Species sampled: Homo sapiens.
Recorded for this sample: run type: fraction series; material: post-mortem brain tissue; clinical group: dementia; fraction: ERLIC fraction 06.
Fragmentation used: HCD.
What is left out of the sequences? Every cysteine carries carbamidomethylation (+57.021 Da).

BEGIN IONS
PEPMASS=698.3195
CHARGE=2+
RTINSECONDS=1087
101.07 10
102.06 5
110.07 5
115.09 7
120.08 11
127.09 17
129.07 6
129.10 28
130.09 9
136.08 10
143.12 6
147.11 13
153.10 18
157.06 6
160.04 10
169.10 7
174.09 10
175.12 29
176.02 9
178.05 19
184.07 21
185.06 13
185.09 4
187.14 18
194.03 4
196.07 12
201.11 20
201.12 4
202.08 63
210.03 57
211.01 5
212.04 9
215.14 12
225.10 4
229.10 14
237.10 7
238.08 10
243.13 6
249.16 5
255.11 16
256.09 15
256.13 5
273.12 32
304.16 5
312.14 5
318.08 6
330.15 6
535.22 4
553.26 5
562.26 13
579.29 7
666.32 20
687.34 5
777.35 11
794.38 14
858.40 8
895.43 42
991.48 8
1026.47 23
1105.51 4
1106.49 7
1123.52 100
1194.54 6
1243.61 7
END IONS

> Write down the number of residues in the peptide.
Residues: 12.

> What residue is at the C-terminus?
It is arginine (R).

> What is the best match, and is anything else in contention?
NSAPMTQSFQER, firm

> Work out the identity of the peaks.
y1 at 175.12 | y2 at 304.16 | y4 at 579.29 | y5 at 666.32 | y6 at 794.38 | y7 at 895.43 | y8 at 1026.47 | y9 at 1123.52 | y9²⁺ at 562.26 | b2 at 202.08 | b3 at 273.12 | y6-NH3 at 777.35 | y9-H2O at 1105.51 | y9-NH3 at 1106.49 | y9-H2O²⁺ at 553.26 | b2-H2O at 184.07 | b2-NH3 at 185.06 | b3-H2O at 255.11 | b3-NH3 at 256.09 | a2 at 174.09 | int. AP at 169.10 | int. PM-CO at 201.11 | int. PM at 229.10 | int. SAP at 256.13 | int. PMT-H2O at 312.14 | int. PMT at 330.15 | Imm-Q at 101.07 | Imm-E at 102.06 | Imm-F at 120.08

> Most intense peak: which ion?
At m/z 1123.52 the ion is y9, which denotes the last 9 residues (PMTQSFQER), charge 1+.

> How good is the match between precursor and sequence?
Theoretical m/z 698.3197; mass error -0.3 ppm.

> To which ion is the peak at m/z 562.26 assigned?
Identity of m/z 562.26: y9²⁺ - the last 9 residues (PMTQSFQER), charge 2+.